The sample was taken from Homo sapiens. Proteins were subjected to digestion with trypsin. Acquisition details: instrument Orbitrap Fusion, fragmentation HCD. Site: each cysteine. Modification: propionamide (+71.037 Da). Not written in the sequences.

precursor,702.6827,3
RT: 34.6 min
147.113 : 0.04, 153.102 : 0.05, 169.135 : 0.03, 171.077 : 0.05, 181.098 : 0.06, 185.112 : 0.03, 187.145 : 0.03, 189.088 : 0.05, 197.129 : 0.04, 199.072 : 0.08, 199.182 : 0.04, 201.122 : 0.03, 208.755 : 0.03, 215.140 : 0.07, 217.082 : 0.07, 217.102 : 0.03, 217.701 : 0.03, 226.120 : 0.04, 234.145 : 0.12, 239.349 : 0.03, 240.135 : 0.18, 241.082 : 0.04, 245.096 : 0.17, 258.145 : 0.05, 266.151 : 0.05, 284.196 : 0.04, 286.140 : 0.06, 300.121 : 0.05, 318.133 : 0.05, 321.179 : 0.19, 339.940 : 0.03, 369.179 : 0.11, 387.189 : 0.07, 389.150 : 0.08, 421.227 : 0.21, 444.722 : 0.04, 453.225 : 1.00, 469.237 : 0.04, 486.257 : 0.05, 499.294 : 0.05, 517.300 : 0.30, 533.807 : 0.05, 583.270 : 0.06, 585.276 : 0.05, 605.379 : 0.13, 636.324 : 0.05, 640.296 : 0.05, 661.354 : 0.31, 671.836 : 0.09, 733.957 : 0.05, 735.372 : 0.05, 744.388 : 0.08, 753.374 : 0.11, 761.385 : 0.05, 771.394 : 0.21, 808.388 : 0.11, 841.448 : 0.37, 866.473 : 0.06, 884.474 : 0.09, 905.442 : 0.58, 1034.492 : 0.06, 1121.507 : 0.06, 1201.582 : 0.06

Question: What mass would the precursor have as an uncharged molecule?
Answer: 2105.026 Da, obtained as 3 × (m/z − 1.00728).

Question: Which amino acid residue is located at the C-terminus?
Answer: K, lysine.

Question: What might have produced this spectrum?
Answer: EKEVDGLLTSEPM(ox)GSPVSSK
Chance of being right: 0.99
Other candidates: none found

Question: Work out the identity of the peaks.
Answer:
147.11 → y1
169.14 → PV-28 internal
171.08 → TS-18 internal
187.15 → LT-28 internal
189.09 → TS internal
197.13 → PV internal
199.07 → SE-18 internal
215.14 → LT internal
217.08 → SE internal
217.10 → PM(ox)-28 internal
234.15 → y2
240.14 → b2-18
245.10 → PM(ox) internal
258.15 → b2
284.20 → GLL internal
286.14 → DGL internal
300.12 → TSE-18 internal
318.13 → TSE internal
321.18 → y3
369.18 → b3-18
387.19 → b3
389.15 → PM(ox)GS internal
421.23 → y9-64^2
453.23 → y9^2
486.26 → b4
499.29 → y5-18
517.30 → y5
583.27 → b5-18
585.28 → PM(ox)GSPV internal
640.30 → b6-18
661.35 → y7
744.39 → y8-64
753.37 → y15^2
771.39 → b7
808.39 → y8
841.45 → y9-64
884.47 → b8
905.44 → y9
1034.49 → y10
1121.51 → y11